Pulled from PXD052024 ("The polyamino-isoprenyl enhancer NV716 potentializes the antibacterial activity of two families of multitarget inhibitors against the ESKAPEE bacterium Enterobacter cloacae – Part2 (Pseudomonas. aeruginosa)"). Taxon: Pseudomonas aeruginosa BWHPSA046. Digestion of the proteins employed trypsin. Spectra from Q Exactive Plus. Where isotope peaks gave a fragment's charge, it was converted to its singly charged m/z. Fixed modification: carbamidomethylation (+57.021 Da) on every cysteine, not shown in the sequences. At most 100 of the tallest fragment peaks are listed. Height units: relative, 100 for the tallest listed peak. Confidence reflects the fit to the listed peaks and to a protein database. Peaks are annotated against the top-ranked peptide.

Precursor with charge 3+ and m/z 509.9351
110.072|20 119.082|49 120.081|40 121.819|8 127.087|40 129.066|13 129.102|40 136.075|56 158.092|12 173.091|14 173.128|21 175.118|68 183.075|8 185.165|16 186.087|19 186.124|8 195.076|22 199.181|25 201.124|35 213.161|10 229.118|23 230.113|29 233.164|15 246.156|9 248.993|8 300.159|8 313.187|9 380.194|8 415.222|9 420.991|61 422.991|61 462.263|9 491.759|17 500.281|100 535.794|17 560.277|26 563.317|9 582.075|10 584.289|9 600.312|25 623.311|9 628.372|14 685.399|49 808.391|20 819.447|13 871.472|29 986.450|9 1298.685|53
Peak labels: 158.092: y1-NH3, 175.118: y1, 230.113: b2, 491.759: y8-NH3++, 500.281: y4, 535.794: y9++, 600.312: y10++, 628.372: y5, 685.399: y6, 871.472: y7, 1298.685: y11
Peptide: TQVEAQWGKPLDR (confident, 99%)
Molecular formula: C67H106N20O21
Calculated mass: 1526.7841 Da
Explained intensity: 35%
Bond coverage: 8 of 12
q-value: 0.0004
Neutral mass: 1526.783 Da